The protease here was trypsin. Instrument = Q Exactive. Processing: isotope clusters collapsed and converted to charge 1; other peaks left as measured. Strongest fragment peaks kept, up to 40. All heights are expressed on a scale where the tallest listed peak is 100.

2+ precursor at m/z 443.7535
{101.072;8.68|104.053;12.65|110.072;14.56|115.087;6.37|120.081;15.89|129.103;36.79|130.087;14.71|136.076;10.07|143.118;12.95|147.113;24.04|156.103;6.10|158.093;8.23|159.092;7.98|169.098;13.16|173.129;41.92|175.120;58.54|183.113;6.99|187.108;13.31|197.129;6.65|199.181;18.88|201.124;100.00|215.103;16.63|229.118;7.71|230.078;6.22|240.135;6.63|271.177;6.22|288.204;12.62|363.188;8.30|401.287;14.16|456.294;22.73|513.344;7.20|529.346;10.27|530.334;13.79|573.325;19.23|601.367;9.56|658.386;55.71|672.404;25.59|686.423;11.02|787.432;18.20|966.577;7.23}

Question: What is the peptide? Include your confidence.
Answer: VDAAELLR [0.98]

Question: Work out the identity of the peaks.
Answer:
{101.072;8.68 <none>|104.053;12.65 <none>|110.072;14.56 <none>|115.087;6.37 <none>|120.081;15.89 <none>|129.103;36.79 <none>|130.087;14.71 <none>|136.076;10.07 <none>|143.118;12.95 <none>|147.113;24.04 <none>|156.103;6.10 <none>|158.093;8.23 <y1-NH3>|159.092;7.98 <none>|169.098;13.16 <none>|173.129;41.92 <none>|175.120;58.54 <y1>|183.113;6.99 <none>|187.108;13.31 <a2>|197.129;6.65 <none>|199.181;18.88 <none>|201.124;100.00 <none>|215.103;16.63 <b2>|229.118;7.71 <none>|230.078;6.22 <none>|240.135;6.63 <none>|271.177;6.22 <y2-NH3>|288.204;12.62 <y2>|363.188;8.30 <none>|401.287;14.16 <y3>|456.294;22.73 <none>|513.344;7.20 <none>|529.346;10.27 <none>|530.334;13.79 <y4>|573.325;19.23 <none>|601.367;9.56 <y5>|658.386;55.71 <none>|672.404;25.59 <y6>|686.423;11.02 <none>|787.432;18.20 <y7>|966.577;7.23 <none>}